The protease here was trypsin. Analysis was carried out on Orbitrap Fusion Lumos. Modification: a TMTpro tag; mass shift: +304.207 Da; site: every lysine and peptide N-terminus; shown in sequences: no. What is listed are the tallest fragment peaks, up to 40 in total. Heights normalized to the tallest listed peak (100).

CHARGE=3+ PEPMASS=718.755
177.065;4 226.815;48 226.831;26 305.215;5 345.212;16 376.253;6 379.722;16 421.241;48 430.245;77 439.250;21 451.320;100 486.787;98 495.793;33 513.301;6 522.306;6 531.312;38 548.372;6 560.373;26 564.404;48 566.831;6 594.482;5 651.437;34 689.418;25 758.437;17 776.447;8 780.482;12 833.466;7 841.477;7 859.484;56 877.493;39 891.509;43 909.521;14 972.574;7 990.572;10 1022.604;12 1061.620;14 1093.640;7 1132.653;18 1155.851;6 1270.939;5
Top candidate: AALESTLAAIT[+27.9949]ESLK
Assignment confidence: probable
Modifications: formylation on T11
Formula: C83[13C]14H166N18[15N]4O31
Bond coverage: 13 of 14
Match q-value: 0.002
Order taken from the database: A2-L3
Identified fragments:
* 451.320 = y1
* 859.484 = b6-H2O
* 564.404 = y2
* 891.509 = y5-H2O
* 877.493 = b6
* 651.437 = y3
* 560.373 = b3
* 689.418 = b4
* 1132.653 = b9
* 758.437 = b5-H2O
* 1061.620 = b8
* 909.521 = y5
* 780.482 = y4
* 1022.604 = y6
* 990.572 = b7
* 776.447 = b5
* 1093.640 = y7
* 972.574 = b7-H2O
* 376.253 = b1
* 305.215 = whole tag